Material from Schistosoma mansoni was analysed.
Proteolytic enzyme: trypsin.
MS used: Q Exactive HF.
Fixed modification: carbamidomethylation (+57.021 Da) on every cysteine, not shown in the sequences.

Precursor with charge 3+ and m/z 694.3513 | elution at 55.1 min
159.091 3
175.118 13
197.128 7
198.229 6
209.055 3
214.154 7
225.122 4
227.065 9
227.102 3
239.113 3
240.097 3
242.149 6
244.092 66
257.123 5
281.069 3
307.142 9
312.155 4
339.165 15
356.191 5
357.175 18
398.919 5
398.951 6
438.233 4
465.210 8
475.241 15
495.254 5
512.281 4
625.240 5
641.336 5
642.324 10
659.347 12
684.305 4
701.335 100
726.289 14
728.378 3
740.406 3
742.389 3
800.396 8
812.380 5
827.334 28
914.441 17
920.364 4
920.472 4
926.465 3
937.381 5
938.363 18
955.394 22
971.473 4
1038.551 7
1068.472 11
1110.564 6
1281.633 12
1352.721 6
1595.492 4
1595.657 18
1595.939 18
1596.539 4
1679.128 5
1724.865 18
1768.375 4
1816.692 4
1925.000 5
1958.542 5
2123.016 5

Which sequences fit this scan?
{"DQLLSEREPVNVPEWNR": "99%"}

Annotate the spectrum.
imm(W) at 159.091 | y_1 at 175.118 | internal PV at 197.128 | internal QL-CO at 214.154 | b_2-NH3 at 227.065 | internal EP at 227.102 | internal QL at 242.149 | b_2 at 244.092 | b_3-H2O at 339.165 | b_3 at 357.175 | y_3 at 475.241 | y_5-NH3 at 684.305 | y_5 at 701.335 | y_6 at 800.396 | y_7 at 914.441 | b_8 at 971.473 | y_9 at 1110.564 | b_11 at 1281.633 | y_14 at 1724.865

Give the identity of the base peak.
Peak at m/z 701.335, assigned y_5: the last 5 residues (PEWNR), charge 1+.

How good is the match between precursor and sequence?
The m/z should be 694.3519 in theory, so the error is -0.8 ppm.

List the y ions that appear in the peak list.
y1, y3, y5, y6, y7, y9 and y14.